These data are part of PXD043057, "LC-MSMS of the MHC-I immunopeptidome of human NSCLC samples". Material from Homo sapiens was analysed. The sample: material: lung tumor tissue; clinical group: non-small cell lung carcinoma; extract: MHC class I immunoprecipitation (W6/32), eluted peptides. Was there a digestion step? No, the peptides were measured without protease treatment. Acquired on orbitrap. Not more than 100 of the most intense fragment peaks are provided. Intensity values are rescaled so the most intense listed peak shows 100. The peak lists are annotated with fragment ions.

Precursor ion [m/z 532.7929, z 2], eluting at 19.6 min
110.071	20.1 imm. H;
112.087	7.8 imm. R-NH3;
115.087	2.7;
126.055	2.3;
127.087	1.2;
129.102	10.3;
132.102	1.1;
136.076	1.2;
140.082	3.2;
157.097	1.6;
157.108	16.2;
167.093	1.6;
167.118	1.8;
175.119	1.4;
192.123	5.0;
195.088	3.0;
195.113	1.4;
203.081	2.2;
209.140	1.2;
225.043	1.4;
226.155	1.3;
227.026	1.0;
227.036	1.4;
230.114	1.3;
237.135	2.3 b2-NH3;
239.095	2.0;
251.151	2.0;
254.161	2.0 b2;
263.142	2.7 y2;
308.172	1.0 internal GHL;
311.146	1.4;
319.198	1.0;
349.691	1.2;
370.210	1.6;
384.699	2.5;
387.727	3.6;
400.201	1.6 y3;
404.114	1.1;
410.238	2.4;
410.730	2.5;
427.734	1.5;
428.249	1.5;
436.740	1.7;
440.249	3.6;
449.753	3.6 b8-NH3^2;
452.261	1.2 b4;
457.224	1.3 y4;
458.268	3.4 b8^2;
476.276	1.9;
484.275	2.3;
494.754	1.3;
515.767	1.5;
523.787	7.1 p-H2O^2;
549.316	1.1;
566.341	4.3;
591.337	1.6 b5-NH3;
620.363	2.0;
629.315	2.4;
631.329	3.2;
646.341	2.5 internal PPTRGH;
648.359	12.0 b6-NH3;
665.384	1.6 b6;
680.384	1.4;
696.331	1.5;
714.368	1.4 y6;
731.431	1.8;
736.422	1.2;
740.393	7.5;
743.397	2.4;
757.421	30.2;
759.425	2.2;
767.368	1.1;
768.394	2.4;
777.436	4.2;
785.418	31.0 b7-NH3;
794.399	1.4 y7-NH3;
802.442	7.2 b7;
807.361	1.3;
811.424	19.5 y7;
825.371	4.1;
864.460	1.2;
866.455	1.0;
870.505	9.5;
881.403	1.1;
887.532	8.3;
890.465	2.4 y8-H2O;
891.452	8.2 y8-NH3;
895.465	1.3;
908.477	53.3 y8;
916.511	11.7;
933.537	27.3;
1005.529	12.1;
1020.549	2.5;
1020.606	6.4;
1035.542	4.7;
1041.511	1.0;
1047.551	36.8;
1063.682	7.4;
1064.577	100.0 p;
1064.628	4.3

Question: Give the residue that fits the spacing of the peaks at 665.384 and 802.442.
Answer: Observed difference: 137.058. Matching residue: histidine (H). Residue mass: 137.059.

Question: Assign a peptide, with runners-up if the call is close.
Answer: {"RPPTRGHLM": 0.99}

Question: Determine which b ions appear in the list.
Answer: b2, b4, b6, b7 and b8.

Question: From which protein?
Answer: Pleckstrin homology domain-containing family O member 1 (PLEKHO1, Q53GL0), residues 165 to 173.